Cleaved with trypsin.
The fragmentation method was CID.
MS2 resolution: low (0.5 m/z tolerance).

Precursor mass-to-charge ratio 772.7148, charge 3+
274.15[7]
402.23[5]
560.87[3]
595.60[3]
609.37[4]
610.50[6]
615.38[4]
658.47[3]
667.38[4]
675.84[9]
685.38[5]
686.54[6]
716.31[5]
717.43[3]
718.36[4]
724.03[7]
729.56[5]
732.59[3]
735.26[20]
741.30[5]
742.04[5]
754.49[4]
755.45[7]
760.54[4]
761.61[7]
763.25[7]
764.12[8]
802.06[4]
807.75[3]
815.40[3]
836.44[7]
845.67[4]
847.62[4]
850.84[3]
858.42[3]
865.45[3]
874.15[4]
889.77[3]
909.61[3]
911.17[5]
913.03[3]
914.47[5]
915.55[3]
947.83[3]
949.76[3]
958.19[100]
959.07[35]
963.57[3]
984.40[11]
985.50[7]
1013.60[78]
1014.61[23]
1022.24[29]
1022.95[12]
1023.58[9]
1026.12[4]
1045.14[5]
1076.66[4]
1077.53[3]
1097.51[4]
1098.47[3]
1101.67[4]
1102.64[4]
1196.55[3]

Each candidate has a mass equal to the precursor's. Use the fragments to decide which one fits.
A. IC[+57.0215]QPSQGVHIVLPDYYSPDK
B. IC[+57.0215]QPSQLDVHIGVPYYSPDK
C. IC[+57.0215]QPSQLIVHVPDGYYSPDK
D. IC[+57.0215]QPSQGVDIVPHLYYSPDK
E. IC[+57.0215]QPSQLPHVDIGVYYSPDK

A fits best. Ion matches (b and y): 15 for A, 10 for B, 10 for C, 13 for D and 9 for E.

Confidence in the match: 99%
Identified fragments: y_17++ (958.19), y_18++ (1022.24), y_19+++ (735.26), y_8+ (984.40), y_18-H2O+++ (675.84), b_14-H2O++ (764.12), b_2+ (274.15), y_8+ M+1 (985.50), y_12++ (724.03), b_11++ (610.50), b_3+ (402.23), y_9+ (1097.51), y_5+ (609.37), y_14++ (802.06), y_16++ (909.61), b_10++ (560.87), y_10+ (1196.55), y_9+ M+1 (1098.47)